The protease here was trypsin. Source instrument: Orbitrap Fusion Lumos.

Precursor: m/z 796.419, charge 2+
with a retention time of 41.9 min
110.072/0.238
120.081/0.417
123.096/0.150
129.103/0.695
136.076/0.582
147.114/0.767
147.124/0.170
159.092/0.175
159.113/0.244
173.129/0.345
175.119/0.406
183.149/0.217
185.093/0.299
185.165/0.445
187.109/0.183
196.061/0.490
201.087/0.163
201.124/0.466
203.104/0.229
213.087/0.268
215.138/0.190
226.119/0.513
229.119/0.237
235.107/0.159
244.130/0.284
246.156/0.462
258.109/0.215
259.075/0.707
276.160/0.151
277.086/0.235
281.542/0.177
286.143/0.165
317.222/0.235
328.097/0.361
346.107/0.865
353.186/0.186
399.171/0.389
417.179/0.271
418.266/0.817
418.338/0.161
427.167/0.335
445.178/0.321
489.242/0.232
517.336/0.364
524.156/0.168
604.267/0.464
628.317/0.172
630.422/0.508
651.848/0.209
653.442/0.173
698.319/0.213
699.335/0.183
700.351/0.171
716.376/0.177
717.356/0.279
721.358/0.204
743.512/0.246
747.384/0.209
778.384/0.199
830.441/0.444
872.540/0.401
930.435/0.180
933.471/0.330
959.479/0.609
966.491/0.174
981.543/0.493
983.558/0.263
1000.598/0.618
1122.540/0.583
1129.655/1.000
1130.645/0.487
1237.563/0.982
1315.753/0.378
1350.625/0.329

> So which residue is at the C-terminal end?
The residue is lysine (K).

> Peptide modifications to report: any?
Yes, it carries oxidation on M2.

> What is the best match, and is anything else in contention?
EM[+15.9949]SVEQEILVTGIK
Posterior probability: 0.99

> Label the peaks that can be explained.
- y10, 1129.66
- b3-H2O, 346.11
- y4, 418.27
- y1, 147.11
- b2-H2O, 259.08
- y1-H2O, 129.10
- y9, 1000.60
- y6, 630.42
- y8, 872.54
- y12, 1315.75
- y5, 517.34
- b4-H2O, 445.18
- b2-CH4SO, 213.09
- y7, 743.51
- b2, 277.09
- y3, 317.22

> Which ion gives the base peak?
The signal at m/z 1129.655 corresponds to y10, namely the last 10 residues (EQEILVTGIK), charge 1+.

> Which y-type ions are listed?
y1, y3, y4, y5, y6, y7, y8, y9, y10 and y12.

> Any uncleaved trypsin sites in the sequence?
There are none.